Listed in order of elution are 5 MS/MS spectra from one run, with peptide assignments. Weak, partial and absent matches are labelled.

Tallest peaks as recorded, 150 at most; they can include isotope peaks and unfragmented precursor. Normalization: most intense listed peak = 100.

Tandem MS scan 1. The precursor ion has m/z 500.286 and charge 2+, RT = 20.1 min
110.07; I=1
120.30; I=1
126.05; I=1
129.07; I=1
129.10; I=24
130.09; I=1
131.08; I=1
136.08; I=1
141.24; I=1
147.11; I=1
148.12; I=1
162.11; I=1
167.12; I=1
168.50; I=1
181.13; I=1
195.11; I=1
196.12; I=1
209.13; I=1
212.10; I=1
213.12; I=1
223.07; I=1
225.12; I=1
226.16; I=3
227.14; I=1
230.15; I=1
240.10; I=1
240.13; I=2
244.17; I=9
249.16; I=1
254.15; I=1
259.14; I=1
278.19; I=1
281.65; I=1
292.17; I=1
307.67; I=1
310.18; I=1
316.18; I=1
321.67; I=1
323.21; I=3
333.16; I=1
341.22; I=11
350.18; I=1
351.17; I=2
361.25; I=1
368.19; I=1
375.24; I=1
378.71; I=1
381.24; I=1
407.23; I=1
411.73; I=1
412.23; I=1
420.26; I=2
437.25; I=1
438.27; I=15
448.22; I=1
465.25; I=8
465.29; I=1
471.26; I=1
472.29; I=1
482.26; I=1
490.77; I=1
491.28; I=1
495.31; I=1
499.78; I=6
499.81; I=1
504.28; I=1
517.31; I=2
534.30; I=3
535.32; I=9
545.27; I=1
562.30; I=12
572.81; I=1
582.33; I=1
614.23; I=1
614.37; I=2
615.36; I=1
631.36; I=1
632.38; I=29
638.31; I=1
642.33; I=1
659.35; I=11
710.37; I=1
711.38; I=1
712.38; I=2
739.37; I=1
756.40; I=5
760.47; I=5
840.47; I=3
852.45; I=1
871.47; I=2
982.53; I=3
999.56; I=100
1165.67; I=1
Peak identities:
147.11  y1 +K
244.17  y2 +P
341.22  y3 +P
438.27  y4 +P
535.32  y5 +P
632.38  y6 +P
760.47  y7 +K
240.10  b2 +[Gln->pyro-Glu]-QQ
368.19  b3 +K
465.25  b4 +P
562.30  b5 +P
281.65  b5 2+
659.35  b6 +P
756.40  b7 +P
378.71  b7 2+
129.10  y1-H2O
130.09  y1-NH3
226.16  y2-H2O
227.14  y2-NH3
323.21  y3-H2O
420.26  y4-H2O
223.07  b2-NH3
350.18  b3-H2O
351.17  b3-NH3
448.22  b4-NH3
545.27  b5-NH3
321.67  b6-NH3 2+
739.37  b7-NH3
212.10  a2
437.25  a4
534.30  a5
631.36  a6
491.28  precursor-H2O 2+
999.56  precursor
167.12  PP-CO internal
195.11  PP internal
292.17  PPP internal
148.12  y1 iso1
196.12  PP internal iso1
Leading candidate: [Gln->pyro-Glu]-QQKPPPPPK
ID confidence: very strong, 99%
Share of listed intensity explained: 86%
Cleavages seen: 7 of 8
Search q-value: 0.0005

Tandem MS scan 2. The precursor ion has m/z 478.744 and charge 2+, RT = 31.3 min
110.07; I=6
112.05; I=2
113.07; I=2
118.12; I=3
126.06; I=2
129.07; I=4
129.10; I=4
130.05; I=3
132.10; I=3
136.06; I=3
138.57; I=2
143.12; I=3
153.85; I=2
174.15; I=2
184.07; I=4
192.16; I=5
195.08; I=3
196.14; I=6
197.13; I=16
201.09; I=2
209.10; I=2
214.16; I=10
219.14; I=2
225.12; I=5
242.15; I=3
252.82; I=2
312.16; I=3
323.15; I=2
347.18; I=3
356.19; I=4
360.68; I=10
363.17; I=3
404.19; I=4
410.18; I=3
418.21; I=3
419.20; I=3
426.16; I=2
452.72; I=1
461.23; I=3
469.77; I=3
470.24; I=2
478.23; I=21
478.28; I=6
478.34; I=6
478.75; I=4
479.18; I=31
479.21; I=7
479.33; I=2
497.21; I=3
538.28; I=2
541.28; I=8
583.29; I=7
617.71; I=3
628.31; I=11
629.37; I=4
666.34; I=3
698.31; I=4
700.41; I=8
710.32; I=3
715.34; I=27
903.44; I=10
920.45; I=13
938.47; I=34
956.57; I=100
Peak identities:
132.10  y1 +L
219.14  y2 +S
356.19  y3 +H
470.24  y4 +N
541.28  y5 +A
628.31  y6 +S
715.34  y7 +S
242.15  b2 +QL
698.31  y7-NH3
225.12  b2-NH3
312.16  b3-NH3
583.29  b6-H2O
360.68  b7-H2O 2+
404.19  b8-H2O 2+
214.16  a2
478.75  precursor 2+
323.15  ANH internal
410.18  SANH internal
110.07  imm. H
Leading candidate: QLSSANHSL
ID confidence: very strong, 99%
Share of listed intensity explained: 25%
Cleavages seen: 7 of 8
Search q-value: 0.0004

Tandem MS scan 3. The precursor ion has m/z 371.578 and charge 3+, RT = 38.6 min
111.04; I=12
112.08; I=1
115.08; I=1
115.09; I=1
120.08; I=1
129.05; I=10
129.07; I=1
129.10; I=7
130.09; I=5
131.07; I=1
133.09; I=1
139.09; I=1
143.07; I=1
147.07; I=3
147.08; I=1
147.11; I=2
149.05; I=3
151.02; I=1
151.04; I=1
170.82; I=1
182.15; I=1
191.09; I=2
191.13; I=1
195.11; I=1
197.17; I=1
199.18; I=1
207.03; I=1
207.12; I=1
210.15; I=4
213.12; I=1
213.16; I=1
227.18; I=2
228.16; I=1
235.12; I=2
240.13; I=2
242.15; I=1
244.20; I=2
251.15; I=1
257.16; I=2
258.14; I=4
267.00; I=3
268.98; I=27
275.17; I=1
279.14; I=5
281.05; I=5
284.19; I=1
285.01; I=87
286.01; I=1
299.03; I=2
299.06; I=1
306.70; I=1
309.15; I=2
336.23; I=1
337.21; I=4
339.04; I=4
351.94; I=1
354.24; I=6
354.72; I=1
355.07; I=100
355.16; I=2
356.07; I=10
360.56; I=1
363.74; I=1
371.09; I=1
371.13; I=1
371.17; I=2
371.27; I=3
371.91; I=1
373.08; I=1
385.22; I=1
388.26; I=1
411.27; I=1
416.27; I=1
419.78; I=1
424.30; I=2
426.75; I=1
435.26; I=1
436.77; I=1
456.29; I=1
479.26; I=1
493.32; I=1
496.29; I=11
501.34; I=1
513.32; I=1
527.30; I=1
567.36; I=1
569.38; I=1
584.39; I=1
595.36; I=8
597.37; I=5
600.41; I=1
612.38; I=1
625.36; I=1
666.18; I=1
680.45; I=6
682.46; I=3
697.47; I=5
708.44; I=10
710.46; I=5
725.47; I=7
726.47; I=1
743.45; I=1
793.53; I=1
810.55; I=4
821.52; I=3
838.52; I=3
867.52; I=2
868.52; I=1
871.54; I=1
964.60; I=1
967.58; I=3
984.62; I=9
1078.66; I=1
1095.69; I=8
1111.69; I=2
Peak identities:
147.11  y1 +K
275.17  y2 +Q
388.26  y3 +I
501.34  y4 +L
600.41  y5 +V
871.54  y7 +RD
984.62  y8 +I
513.32  b4
257.16  b4 2+
612.38  b5 +V
306.70  b5 2+
725.47  b6 +L
419.78  b7 2+ +I
129.10  y1-H2O
130.09  y1-NH3
258.14  y2-NH3
191.13  b3-NH3 2+
496.29  b4-NH3
595.36  b5-NH3
708.44  b6-NH3
354.72  b6-NH3 2+
821.52  b7-NH3
411.27  b7-NH3 2+
584.39  a5
697.47  a6
726.47  b6 iso1
Leading candidate: KIRDVLIQK
ID confidence: weak, 60%
Could also be: KKQLNLLQK, very weak, 35%
More than one sequence is compatible with the scan.

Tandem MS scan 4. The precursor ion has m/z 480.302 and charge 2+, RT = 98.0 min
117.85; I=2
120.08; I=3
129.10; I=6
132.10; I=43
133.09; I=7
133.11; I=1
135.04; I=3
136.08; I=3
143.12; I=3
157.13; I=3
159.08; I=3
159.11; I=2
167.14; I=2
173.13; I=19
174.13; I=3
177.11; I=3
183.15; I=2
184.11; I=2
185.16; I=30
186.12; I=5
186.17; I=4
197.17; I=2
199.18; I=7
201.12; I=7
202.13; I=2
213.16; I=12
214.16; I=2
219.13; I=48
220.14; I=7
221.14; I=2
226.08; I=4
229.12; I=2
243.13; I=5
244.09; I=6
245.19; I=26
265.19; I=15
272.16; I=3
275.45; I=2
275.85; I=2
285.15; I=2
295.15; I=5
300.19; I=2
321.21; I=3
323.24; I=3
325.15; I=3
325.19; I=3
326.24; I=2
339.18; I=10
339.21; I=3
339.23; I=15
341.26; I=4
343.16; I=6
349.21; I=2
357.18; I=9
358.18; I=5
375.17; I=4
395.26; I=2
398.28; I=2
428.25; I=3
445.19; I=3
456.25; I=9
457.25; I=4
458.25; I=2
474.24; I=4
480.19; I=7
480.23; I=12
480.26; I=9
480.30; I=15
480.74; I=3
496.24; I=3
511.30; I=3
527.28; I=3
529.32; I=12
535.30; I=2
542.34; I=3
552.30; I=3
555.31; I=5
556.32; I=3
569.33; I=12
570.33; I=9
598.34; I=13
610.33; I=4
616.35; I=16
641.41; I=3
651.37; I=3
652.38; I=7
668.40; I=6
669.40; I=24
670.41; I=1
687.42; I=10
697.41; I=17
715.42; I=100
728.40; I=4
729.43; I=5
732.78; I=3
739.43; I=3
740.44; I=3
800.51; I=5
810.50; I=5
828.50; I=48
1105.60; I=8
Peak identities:
132.10  y1 +L
245.19  y2 +L
341.26  b3 +KLV
398.28  b4 +G
529.32  b5 +M
616.35  b6 +S
715.42  b7 +V
828.50  b8 +L
326.24  y3-H2O
323.24  b3-H2O
511.30  b5-H2O
598.34  b6-H2O
697.41  b7-H2O
349.21  b7-H2O 2+
810.50  b8-H2O
687.42  a7
800.51  a8
480.30  precursor 2+
185.16  LV-CO internal
213.16  LV internal
300.19  SVL internal
375.17  VGMS internal
133.11  y1 iso1
186.17  LV-CO internal iso1
214.16  LV internal iso1
Leading candidate: KLVGMSVLL
ID confidence: very strong, 99%
Share of listed intensity explained: 48%
Cleavages seen: 6 of 8
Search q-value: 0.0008

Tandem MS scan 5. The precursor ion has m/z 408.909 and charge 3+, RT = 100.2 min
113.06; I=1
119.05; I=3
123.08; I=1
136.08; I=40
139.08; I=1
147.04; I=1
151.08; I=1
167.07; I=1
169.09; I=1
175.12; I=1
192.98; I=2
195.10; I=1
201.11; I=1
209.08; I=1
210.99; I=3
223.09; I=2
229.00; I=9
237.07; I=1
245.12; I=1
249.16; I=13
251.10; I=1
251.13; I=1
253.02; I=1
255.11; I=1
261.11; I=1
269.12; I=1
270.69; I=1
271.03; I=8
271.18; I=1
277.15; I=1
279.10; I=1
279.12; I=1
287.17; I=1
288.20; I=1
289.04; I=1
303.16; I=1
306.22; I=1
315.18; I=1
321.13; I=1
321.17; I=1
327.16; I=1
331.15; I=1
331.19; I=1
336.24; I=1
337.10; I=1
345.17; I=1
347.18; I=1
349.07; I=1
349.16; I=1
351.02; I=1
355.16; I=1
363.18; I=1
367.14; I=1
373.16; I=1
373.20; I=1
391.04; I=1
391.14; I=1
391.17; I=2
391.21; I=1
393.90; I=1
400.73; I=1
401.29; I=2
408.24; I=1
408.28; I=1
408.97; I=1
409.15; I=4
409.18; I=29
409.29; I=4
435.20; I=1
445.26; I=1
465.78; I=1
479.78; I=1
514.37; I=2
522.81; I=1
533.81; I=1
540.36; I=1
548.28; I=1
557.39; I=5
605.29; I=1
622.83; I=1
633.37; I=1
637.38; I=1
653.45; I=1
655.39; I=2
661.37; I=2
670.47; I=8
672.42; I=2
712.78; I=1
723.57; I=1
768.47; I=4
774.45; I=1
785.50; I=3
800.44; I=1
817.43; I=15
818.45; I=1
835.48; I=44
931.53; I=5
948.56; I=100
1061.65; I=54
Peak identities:
288.20  y2 +RI
401.29  y3 +L
514.37  y4 +L
670.47  y5 +R
785.50  y6 +D
948.56  y7 +Y
1061.65  y8 +L
277.15  b2 +YL
271.18  y2-NH3
653.45  y5-NH3
768.47  y6-NH3
931.53  y7-NH3
465.78  y7-H2O 2+
522.81  y8-NH3 2+
249.16  a2
251.10  YD-CO internal
279.10  YD internal
435.20  YDR internal
548.28  LYDR internal
136.08  imm. Y
Leading candidate: YLYDRLLRI
ID confidence: very strong, 99%
Share of listed intensity explained: 58%
Cleavages seen: 7 of 8
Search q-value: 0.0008

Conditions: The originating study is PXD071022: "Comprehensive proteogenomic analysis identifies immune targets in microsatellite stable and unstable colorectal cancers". Derived from Homo sapiens. Recorded for this sample: material: primary tumor tissue (colon); clinical group: colorectal adenocarcinoma; extract: HLA class I peptides (W6/32 immunoprecipitation). The peptides under study were measured in the absence of a protease digestion step. The data come from Orbitrap Ascend.